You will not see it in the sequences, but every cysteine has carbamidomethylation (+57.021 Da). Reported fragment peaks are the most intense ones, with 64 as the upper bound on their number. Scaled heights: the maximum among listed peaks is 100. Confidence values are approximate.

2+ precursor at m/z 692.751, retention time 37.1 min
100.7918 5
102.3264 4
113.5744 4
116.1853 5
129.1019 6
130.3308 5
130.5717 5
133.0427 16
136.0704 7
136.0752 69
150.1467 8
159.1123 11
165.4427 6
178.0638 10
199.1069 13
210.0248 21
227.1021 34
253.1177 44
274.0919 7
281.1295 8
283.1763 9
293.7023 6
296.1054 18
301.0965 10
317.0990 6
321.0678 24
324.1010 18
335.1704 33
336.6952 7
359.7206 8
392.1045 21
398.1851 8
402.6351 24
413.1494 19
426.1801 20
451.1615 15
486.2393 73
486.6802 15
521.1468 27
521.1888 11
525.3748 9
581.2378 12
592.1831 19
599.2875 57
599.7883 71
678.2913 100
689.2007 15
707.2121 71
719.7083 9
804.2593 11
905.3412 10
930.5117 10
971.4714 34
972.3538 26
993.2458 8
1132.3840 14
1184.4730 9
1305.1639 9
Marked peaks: 133.0427 a1 | 136.0752 imm Y | 253.1177 y2 | 296.1054 internal CY-CO | 321.0678 b2 | 324.1010 internal CY | 392.1045 b3 | 413.1494 y3 | 426.1801 internal PPAC | 521.1468 b4 | 581.2378 y5 | 592.1831 b5 | 678.2913 y6 | 689.2007 b6-H2O | 707.2121 b6 | 804.2593 b7 | 972.3538 b9 | 1132.3840 b10
Peptide candidates:
1. CCAEADPPACYA	very strong, 99%
Explained intensity: 47% | Bonds covered: 8 of 11 | From protein: Albumin (ALB, A0A3Q2I2E9) | Residues: 420-431 | Measured neutral mass: 1383.487 Da | Peptide ends: one end was not made by the enzyme | Order not shown by the fragments: P8-A9, Y11-A12

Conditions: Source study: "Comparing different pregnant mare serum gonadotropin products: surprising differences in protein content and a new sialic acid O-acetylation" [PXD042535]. Taxonomy: Equus caballus. Conditions of this sample: material: pregnant mare serum gonadotropin product; product: company C. Peptides were produced with trypsin as the protease. Spectrometer: Q Exactive.